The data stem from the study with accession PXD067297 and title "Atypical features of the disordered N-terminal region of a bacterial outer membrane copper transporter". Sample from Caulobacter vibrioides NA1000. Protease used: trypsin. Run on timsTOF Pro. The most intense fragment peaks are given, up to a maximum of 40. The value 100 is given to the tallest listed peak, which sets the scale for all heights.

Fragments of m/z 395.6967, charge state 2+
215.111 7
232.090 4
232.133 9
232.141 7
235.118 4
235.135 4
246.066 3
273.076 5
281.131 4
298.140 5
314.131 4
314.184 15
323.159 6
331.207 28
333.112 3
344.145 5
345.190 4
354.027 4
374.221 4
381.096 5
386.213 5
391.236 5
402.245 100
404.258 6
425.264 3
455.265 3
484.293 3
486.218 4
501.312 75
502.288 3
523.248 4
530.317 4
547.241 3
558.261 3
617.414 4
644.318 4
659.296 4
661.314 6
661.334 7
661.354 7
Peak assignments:
- y(4), 402.25
- y(5), 501.31
- y(3), 331.21
- y(3)-NH3, 314.18
- y(2), 232.14
- y(2)-NH3, 215.11
- y(6), 661.35
- y(6)-NH3, 644.32
- y(5)-NH3, 484.29
Plausible peptides:
#1 EC(+57.02)VAVGR (confidence 0.99)
Elemental formula: C31H55N11O11S | Error: -1.9 ppm | Share of listed intensity explained: 65% | Bonds covered: 5 of 6 | Source protein: 2-dehydropantoate 2-reductase (CC_0261, Q9ABG6) | Residues: 210-216 | Taxon: Caulobacter vibrioides | Precursor neutral mass: 789.379 Da | Order not shown by the fragments: G6-R7